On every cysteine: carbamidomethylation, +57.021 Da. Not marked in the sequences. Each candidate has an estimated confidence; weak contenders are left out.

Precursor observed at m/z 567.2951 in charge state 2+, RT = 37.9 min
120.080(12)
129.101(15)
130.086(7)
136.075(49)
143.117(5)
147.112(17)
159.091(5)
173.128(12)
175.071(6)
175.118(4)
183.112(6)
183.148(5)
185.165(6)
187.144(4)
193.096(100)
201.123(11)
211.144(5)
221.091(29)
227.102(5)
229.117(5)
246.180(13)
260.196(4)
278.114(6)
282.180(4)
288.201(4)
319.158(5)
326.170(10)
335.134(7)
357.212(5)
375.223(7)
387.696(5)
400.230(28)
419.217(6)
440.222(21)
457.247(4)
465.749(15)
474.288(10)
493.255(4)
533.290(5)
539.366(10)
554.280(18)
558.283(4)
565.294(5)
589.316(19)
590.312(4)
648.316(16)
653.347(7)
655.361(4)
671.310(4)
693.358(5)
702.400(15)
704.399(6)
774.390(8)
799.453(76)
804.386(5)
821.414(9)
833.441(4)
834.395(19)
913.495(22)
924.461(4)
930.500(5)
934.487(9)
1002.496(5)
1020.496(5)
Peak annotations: {"147.112": "y1", "246.180": "y2", "375.223": "y3", "474.288": "y4", "589.316": "y5", "702.400": "y6", "799.453": "y7", "400.230": "y7++", "913.495": "y8", "457.247": "y8++", "221.091": "b2", "335.134": "b3", "129.101": "y1-H2O", "130.086": "y1-NH3", "357.212": "y3-H2O", "193.096": "a2", "558.283": "precursor-H2O++", "183.148": "internal PL-CO", "201.123": "internal LD-CO", "211.144": "internal PL", "229.117": "internal LD", "278.114": "internal YN", "326.170": "internal PLD", "554.280": "internal PLDVE", "653.347": "internal PLDVEV", "136.075": "imm. Y"}
Top candidate: GYNPLDVEVK (confidence 99%)
PTMs: none; Monoisotopic mass: 1132.5764 Da; Precursor mass error: -0.7 ppm; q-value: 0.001; Observed mass: 1132.576 Da; Residues whose order the peaks leave open: G1-Y2

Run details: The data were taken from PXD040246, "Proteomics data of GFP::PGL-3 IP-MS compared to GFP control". Biological source: Caenorhabditis elegans. Conditions of this sample: material: embryos; treatment: heat stress (26 °C); extract: GFP-Trap immunoprecipitation. Digestion protease: trypsin. MS/MS on Orbitrap Exploris 480, fragmentation by HCD.